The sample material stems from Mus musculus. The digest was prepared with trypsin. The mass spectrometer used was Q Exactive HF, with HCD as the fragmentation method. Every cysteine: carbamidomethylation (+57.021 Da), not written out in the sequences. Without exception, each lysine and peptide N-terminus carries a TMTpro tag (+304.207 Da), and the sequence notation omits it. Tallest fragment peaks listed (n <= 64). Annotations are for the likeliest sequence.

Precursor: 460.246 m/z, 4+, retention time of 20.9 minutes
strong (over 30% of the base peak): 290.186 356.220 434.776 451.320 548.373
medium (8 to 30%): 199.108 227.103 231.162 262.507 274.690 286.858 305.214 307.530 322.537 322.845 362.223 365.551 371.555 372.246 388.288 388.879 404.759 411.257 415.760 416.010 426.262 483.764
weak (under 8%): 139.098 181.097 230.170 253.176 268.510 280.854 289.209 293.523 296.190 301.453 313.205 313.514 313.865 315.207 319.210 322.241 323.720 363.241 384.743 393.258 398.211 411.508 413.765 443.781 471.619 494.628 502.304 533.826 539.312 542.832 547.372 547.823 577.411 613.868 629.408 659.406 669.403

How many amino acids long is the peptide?
Peptide length = 9 residues.

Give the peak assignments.
y1 +K at 451.320, y2 +P at 548.373, y2++ at 274.690, b1++ +R at 231.162, y3-H2O at 659.406, b3-H3PO4 at 629.408, b3-H3PO4++ at 315.207, b4-H3PO4++ at 393.258, b5-H3PO4++ at 483.764, whole tag at 305.214

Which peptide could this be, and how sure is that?
RVS[+79.9663]RT[+79.9663]PEPK (near certain)